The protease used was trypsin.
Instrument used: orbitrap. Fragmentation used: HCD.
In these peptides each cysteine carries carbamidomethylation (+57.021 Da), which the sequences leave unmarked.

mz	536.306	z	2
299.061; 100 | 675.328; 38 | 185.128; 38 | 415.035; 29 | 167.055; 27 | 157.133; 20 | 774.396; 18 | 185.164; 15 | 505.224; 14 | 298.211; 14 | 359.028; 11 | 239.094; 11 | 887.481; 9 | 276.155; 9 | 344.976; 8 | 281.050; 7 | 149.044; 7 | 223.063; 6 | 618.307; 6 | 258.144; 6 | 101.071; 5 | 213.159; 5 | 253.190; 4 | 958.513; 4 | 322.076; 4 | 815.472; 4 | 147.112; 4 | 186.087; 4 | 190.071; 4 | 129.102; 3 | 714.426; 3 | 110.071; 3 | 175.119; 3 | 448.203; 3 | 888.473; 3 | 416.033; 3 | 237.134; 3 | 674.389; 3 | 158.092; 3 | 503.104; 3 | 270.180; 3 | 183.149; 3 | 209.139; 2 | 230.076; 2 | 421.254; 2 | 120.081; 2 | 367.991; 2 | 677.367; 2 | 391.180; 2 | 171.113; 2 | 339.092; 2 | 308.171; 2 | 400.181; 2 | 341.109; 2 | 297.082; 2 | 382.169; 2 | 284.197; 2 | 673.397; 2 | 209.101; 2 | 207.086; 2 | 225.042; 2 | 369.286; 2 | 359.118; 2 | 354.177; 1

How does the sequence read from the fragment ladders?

For precursor m/z 536.306 and charge 2+: neutral mass 1070.597 Da.

y ions read from the C-terminal end; the starting point is water plus a proton (19.018):
y1 147.112: +128.094 = K
y2 276.155: +129.043 = E
y3 391.180: +115.025 = D
y4 448.203: +57.023 = G
y5 505.224: +57.021 = G
y6 618.307: +113.083 = L/I
y7 675.328: +57.021 = G
y8 774.396: +99.068 = V
y9 887.481: +113.085 = L/I
y10 958.513: +71.032 = A
Difference between MH+ and the last y ion: 113.09 = L/I

For the b series, read from the N-terminus and start from a proton (1.007):
b2 185.128: +184.121 = perhaps A + L/I (order unknown)
b3 298.211: +113.083 = L/I

Sequence matched: LALVGLGGDEK (theoretical mass 1070.597 Da). Telling L from I takes more than these masses.

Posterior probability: 0.99
Peak annotations: {"y1": 147.112, "y2": 276.155, "y3": 391.180, "y4": 448.203, "y5": 505.224, "y6": 618.307, "y7": 675.328, "y8": 774.396, "y9": 887.481, "y10": 958.513, "b2": 185.128, "b3": 298.211, "y1-H2O": 129.102, "y2-H2O": 258.144, "a2": 157.133, "int GGD": 230.076, "int LVG": 270.180, "int ALV": 284.197, "int GGDE": 359.118}